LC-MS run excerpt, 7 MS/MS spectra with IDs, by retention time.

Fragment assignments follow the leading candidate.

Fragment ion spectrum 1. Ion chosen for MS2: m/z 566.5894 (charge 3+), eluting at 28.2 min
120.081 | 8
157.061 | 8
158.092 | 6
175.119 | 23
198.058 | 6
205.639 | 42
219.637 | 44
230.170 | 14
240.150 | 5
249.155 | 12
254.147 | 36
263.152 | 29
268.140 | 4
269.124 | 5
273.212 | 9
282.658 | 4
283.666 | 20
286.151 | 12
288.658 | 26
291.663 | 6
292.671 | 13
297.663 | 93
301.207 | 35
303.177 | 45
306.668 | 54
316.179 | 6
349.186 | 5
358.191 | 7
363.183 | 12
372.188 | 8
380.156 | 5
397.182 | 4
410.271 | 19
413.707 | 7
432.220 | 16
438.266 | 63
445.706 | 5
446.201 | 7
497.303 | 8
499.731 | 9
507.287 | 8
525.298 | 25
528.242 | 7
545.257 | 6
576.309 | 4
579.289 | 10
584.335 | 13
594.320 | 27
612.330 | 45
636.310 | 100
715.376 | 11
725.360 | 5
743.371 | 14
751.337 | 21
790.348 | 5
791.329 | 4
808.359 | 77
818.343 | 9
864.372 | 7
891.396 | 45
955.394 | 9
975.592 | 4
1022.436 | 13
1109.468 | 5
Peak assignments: y1+ 175.119, y2+ 303.177, y3+ 432.220, y4+ 579.289, y5+ 636.310, y6+ 751.337, y7+ 808.359, y8+ 955.394, b1+ 301.207, b2+ 438.266, b2++ 219.637, b3+ 525.298, b3++ 263.152, b4+ 612.330, b4++ 306.668, b5+ 743.371, b5++ 372.188, b6++ 445.706, y1-NH3+ 158.092, y2-NH3+ 286.151, y7-H2O+ 790.348, y7-NH3+ 791.329, y8-CH4SO+ 891.396, y9-CH4SO+ 1022.436, y10-CH4SO+ 1109.468, b3-H2O+ 507.287, b3-H2O++ 254.147, b4-H2O+ 594.320, b4-H2O++ 297.663, b5-H2O+ 725.360, b5-H2O++ 363.183, a1+ 273.212, a2+ 410.271, a3+ 497.303, a4+ 584.335, a5+ 715.376, prec-CH4SO+++ 545.257, F immonium 120.081, intact tag 230.170
Interpretation: (tmt)-AHSSMM(ox)GDGFEQR - 99%
Calculated mass: 1696.7500 Da; Error: -2.2 ppm; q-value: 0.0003; Observed mass: 1696.746 Da; Stretches of unproven order: none

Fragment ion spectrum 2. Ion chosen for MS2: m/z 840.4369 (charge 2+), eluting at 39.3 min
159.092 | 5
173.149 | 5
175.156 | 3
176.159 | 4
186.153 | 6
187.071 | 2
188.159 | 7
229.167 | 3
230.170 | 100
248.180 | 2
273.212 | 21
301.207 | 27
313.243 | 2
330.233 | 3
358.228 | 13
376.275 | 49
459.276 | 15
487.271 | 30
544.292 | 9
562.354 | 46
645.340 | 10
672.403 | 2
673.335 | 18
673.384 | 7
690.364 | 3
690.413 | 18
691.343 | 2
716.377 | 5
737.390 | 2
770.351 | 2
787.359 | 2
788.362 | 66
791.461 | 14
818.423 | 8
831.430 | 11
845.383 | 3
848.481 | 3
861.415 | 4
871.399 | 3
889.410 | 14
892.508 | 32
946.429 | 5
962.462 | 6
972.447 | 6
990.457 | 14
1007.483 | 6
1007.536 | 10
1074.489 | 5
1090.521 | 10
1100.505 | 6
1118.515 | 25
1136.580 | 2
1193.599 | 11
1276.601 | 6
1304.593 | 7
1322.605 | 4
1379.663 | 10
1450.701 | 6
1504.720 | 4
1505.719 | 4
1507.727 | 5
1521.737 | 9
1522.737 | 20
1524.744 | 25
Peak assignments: y1+ 376.275, y2+ 562.354, y3+ 690.413, y4+ 791.461, y5+ 892.508, y6+ 1007.536, y7+ 1136.580, y8+ 1193.599, y10+ 1379.663, b1+ 301.207, b2+ 358.228, b3+ 487.271, b4+ 544.292, b5+ 673.335, b6+ 788.362, b7+ 889.410, b8+ 990.457, b9+ 1118.515, b10+ 1304.593, y3-H2O+ 672.403, y3-NH3+ 673.384, b6-H2O+ 770.351, b7-H2O+ 871.399, b8-H2O+ 972.447, b9-H2O+ 1100.505, a1+ 273.212, a2+ 330.233, a3+ 459.276, a5+ 645.340, a7+ 861.415, a8+ 962.462, a9+ 1090.521, a10+ 1276.601, prec-H2O++ 831.430, int. GE 187.071, W immonium 159.092, intact tag 230.170
Interpretation: (tmt)-AGEGEDTTQWK(tmt) - 99%
Calculated mass: 1678.8568 Da; Error: +1.5 ppm; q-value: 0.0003; Observed mass: 1678.859 Da; Stretches of unproven order: none

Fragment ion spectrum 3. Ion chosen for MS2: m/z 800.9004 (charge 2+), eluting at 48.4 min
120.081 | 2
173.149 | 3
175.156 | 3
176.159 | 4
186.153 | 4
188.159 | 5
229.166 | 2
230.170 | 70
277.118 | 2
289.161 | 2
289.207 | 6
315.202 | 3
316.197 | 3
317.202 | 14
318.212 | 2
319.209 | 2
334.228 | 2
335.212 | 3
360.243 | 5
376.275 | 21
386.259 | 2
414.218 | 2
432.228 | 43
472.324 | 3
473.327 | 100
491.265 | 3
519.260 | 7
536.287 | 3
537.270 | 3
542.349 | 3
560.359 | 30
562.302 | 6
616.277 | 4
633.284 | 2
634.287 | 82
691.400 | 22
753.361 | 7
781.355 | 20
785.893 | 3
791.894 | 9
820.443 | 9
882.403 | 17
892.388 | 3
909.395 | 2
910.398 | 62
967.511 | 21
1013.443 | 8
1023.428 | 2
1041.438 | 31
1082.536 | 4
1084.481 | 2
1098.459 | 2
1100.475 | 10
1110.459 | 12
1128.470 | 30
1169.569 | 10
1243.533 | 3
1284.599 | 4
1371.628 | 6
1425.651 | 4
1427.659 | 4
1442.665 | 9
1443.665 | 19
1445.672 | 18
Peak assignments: y1+ 376.275, y2+ 473.327, y3+ 560.359, y4+ 691.400, y5+ 820.443, y6+ 967.511, y7+ 1082.536, y8+ 1169.569, y9+ 1284.599, b1+ 317.202, b2+ 432.228, b3+ 519.260, b4+ 634.287, b5+ 781.355, b6+ 910.398, b7+ 1041.438, b8+ 1128.470, y3-H2O+ 542.349, b2-H2O+ 414.218, b4-H2O+ 616.277, b6-H2O+ 892.388, b7-H2O+ 1023.428, b8-H2O+ 1110.459, a1+ 289.207, a3+ 491.265, a5+ 753.361, a6+ 882.403, a7+ 1013.443, a8+ 1100.475, prec-H2O++ 791.894, int. FE 277.118, F immonium 120.081, intact tag 230.170
Interpretation: (tmt)-SDSDFEMSPK(tmt) - 99%
Calculated mass: 1599.7856 Da; Error: +0.4 ppm; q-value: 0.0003; Observed mass: 1599.786 Da; Stretches of unproven order: none

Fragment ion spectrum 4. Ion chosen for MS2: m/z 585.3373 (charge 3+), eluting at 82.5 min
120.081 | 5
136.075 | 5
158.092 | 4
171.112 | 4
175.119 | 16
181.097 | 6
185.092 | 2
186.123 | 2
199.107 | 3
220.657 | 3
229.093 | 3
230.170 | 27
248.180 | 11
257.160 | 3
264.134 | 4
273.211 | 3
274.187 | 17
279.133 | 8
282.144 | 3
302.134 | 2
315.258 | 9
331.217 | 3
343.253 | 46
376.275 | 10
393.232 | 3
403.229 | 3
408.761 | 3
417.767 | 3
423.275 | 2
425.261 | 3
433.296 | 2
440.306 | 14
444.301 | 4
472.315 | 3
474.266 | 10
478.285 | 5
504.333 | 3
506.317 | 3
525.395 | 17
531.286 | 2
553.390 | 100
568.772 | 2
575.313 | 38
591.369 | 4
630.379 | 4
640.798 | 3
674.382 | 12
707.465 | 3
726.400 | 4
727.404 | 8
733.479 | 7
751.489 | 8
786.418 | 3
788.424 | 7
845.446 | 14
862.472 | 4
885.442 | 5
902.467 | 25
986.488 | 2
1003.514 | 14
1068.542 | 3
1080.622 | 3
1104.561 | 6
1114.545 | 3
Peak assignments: y1+ 175.119, y2+ 274.187, y3+ 403.229, y4+ 474.266, y5+ 575.313, y6+ 674.382, y7+ 788.424, y8+ 845.446, y9+ 902.467, y10+ 1003.514, y11+ 1104.561, b1+ 343.253, b2+ 440.306, b3+ 553.390, b5+ 751.489, b9+ 1080.622, y1-NH3+ 158.092, y2-NH3+ 257.160, y9-NH3+ 885.442, y10-NH3+ 986.488, b5-H2O+ 733.479, a1+ 315.258, a3+ 525.395, int. PT-CO 171.112, int. PT-H2O 181.097, int. PT 199.107, int. GGN 229.093, int. TAE 302.134, intact tag 230.170
Interpretation: (tmt)-LPLPTTGGNVTAEVR - 99%
Calculated mass: 1752.9937 Da; Error: -2.1 ppm; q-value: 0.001; Observed mass: 1752.990 Da; Stretches of unproven order: none

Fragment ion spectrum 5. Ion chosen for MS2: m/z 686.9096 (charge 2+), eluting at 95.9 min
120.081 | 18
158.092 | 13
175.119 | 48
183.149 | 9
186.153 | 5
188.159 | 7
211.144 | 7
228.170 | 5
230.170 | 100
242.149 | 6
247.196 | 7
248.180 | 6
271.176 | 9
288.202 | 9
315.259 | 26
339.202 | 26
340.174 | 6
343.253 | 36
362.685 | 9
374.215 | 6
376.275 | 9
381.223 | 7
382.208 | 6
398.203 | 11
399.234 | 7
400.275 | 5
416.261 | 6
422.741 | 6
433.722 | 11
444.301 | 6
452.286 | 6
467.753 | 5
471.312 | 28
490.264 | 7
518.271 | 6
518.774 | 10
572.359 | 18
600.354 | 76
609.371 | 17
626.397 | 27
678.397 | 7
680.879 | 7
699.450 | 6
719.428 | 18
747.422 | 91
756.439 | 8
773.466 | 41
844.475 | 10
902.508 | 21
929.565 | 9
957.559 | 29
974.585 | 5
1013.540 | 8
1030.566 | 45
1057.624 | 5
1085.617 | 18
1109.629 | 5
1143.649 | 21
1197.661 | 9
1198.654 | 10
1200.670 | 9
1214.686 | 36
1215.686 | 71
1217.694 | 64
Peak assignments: y1+ 175.119, y2+ 288.202, y3+ 416.261, y5+ 626.397, y6+ 773.466, y7+ 902.508, y8+ 1030.566, b1+ 343.253, b2+ 471.312, b3+ 600.354, b4+ 747.422, b5+ 844.475, b6+ 957.559, b7+ 1085.617, y1-NH3+ 158.092, y2-NH3+ 271.176, y3-NH3+ 399.234, y5-NH3+ 609.371, y6-NH3+ 756.439, y8-NH3+ 1013.540, a1+ 315.259, a3+ 572.359, a4+ 719.428, a6+ 929.565, a7+ 1057.624, prec-NH3++ 678.397, int. PL-CO 183.149, int. PL 211.144, int. LQ 242.149, int. PLQ 339.202, int. PLQL 452.286, F immonium 120.081, intact tag 230.170
Interpretation: (tmt)-LQEFPLQLR - 99%
Calculated mass: 1371.8077 Da; Error: -2.2 ppm; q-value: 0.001; Observed mass: 1371.805 Da; Stretches of unproven order: none

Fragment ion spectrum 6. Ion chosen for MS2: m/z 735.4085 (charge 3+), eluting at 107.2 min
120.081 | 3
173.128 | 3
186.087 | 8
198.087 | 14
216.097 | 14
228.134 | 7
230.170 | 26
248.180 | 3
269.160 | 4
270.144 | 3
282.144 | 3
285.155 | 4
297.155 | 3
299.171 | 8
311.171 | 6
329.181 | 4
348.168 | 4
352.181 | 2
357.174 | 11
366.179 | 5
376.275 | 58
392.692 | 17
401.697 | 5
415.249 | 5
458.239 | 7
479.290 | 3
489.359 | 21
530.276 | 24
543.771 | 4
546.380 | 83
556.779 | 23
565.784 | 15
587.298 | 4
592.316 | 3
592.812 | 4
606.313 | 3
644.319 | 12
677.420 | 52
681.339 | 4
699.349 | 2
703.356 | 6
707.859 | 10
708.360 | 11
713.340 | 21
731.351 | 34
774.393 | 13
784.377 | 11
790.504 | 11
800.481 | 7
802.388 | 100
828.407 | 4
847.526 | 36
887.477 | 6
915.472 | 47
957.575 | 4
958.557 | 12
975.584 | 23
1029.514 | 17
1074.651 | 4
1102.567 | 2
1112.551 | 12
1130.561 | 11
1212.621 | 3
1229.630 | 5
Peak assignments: y1+ 376.275, y2+ 489.359, y3+ 546.380, y4+ 677.420, y5+ 790.504, y6+ 847.526, y7+ 975.584, y8+ 1074.651, b3+ 415.249, b4+ 530.276, b5+ 587.298, b6+ 644.319, b7+ 731.351, b8+ 802.388, b9+ 915.472, b10+ 1029.514, b11+ 1130.561, b12+ 1229.630, y7-NH3+ 958.557, b7-H2O+ 713.340, b8-H2O+ 784.377, b11-H2O+ 1112.551, a7+ 703.356, a8+ 774.393, a9+ 887.477, a11+ 1102.567, int. QG 186.087, int. NT-H2O 198.087, int. NT 216.097, int. IN 228.134, int. VQG 285.155, int. AIN 299.171, int. INT-H2O 311.171, int. INT 329.181, intact tag 230.170
Interpretation: (tmt)-GGADGGSAINTVQGLMGLK(tmt) - 99%
Calculated mass: 2203.2036 Da; Error: +0.0 ppm; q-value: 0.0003; Observed mass: 2203.204 Da; Stretches of unproven order: G1-A3

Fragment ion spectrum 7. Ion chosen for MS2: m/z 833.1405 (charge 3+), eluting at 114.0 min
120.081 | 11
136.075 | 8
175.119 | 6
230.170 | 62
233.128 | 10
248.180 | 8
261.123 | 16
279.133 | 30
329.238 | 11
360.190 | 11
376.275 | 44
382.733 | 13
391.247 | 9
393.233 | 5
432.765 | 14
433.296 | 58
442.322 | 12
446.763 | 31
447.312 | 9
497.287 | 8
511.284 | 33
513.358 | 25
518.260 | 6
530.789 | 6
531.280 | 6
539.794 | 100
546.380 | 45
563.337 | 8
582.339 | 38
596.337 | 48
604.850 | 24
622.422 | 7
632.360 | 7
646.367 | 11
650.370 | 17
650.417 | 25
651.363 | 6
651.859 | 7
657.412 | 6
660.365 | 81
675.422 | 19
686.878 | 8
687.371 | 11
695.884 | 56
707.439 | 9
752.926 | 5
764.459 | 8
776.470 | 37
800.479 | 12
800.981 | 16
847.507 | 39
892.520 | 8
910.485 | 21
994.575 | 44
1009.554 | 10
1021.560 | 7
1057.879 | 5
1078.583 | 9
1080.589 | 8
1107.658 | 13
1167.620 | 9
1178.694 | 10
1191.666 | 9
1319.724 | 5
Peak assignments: y1+ 376.275, y2+ 433.296, y3+ 546.380, y4+ 675.422, y5+ 776.470, y6+ 847.507, y7+ 994.575, y8+ 1107.658, y9+ 1178.694, b1+ 329.238, b2+ 442.322, b3+ 513.358, b4+ 650.417, b5+ 707.439, b6+ 764.459, b6++ 382.733, b7+ 892.520, b7++ 446.763, b8+ 1021.560, b8++ 511.284, b9+ 1078.583, b9++ 539.794, b10+ 1191.666, b10++ 596.337, b11+ 1319.724, b11++ 660.365, b12++ 695.884, y4-H2O+ 657.412, b9-H2O++ 530.789, b9-NH3++ 531.280, b11-H2O++ 651.363, b12-H2O++ 686.878, b12-NH3++ 687.371, a4+ 622.422, F immonium 120.081, intact tag 230.170, b11-H2O++ iso1 651.859
Interpretation: (tmt)-VIAHGGQEGLQALFATELGK(tmt) - 99%
Calculated mass: 2496.4106 Da; Error: -4.4 ppm; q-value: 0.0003; Observed mass: 2496.400 Da; Stretches of unproven order: none

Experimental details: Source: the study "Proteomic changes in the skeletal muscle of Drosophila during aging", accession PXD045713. The sample was sourced from Drosophila melanogaster. Recorded for this sample: run type: fraction series; strain: w1118; material: thorax (skeletal muscle), male; mixed conditions: age 1 week and 8 weeks; fraction: 3. The peptides result from digestion with trypsin. Instrument and fragmentation method: Orbitrap Fusion, HCD.